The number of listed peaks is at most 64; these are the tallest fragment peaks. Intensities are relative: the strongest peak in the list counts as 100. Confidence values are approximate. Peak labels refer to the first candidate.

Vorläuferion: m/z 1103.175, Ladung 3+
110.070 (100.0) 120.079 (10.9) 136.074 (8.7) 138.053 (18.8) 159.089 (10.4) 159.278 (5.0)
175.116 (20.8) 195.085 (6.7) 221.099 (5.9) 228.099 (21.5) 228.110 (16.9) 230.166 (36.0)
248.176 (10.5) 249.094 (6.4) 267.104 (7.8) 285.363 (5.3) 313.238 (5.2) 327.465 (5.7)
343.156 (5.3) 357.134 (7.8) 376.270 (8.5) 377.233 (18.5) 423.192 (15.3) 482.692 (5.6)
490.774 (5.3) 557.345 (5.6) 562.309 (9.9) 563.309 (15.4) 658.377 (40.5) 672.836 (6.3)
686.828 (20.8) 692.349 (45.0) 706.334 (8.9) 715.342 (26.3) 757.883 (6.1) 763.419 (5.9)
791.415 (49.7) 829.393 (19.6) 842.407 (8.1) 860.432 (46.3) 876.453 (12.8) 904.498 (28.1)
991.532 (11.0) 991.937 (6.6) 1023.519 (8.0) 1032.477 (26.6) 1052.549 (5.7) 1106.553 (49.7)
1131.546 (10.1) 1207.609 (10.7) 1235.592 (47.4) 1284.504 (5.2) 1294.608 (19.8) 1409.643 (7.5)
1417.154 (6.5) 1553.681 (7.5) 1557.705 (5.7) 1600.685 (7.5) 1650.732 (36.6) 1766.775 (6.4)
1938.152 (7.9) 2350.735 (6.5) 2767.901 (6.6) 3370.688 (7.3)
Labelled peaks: 110.070 is imm(H), 120.079 is imm(F), 136.074 is imm(Y), 159.089 is imm(W), 175.116 is y1, 195.085 is int(HG), 230.166 is whole tag, 249.094 is int(EH-H2O), 267.104 is int(EH), 357.134 is int(DPSG), 377.233 is b1, 423.192 is int(HGID), 563.309 is b2, 658.377 is y5, 686.828 is b9(2+), 692.349 is b3, 706.334 is b10-H2O(2+), 715.342 is b10(2+), 763.419 is a4, 791.415 is b4, 829.393 is b12(2+), 860.432 is y7, 904.498 is b5, 991.532 is b6, 1032.477 is y9, 1106.553 is b7, 1131.546 is y10, 1235.592 is b8, 1294.608 is y11, 1409.643 is y12, 1553.681 is y14, 1650.732 is y15
Proposed sequence: (tmt)-FWEVISDEHGIDPSGN(deam)YVGDSDLQLER
Confidence: confident
Modifications: a TMT 6/10/11-plex tag on the N-terminus and deamidation on N16 | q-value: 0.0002 | From protein: Tubulin beta-3 chain (Tubb3, Q9ERD7) | Neutral mass: 3306.503 Da | Residues whose order the peaks leave open: I11-D12, S14-G15, G19-D20, S21-D22, L23-E26

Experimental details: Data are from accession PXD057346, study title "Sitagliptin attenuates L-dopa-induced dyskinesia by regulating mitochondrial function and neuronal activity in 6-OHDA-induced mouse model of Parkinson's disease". The specimen is from Mus musculus. Digested with trypsin. The mass spectrometer used was Orbitrap Exploris 240, with HCD as the fragmentation method.